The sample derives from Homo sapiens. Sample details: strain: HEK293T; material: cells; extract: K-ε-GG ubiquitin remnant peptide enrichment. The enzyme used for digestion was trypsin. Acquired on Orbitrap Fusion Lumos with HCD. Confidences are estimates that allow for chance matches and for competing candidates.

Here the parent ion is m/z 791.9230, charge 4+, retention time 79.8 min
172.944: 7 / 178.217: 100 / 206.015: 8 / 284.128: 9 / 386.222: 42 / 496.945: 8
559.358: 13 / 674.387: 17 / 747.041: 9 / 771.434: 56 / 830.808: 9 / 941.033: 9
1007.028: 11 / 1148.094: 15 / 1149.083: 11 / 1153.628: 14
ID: SGK(gg)LVTAVSNNTIQVHTFPEGVPDGILTR [60%]
Precursor neutral mass: 3163.663 Da
Marked peaks:
172.944: 7 "n/a" / 178.217: 100 "n/a" / 206.015: 8 "n/a" / 284.128: 9 "n/a" / 386.222: 42 "b7(2+)" / 496.945: 8 "n/a"
559.358: 13 "y5" / 674.387: 17 "y6" / 747.041: 9 "n/a" / 771.434: 56 "b7" / 830.808: 9 "n/a" / 941.033: 9 "n/a"
1007.028: 11 "n/a" / 1148.094: 15 "b21(2+)" / 1149.083: 11 "n/a" / 1153.628: 14 "y11"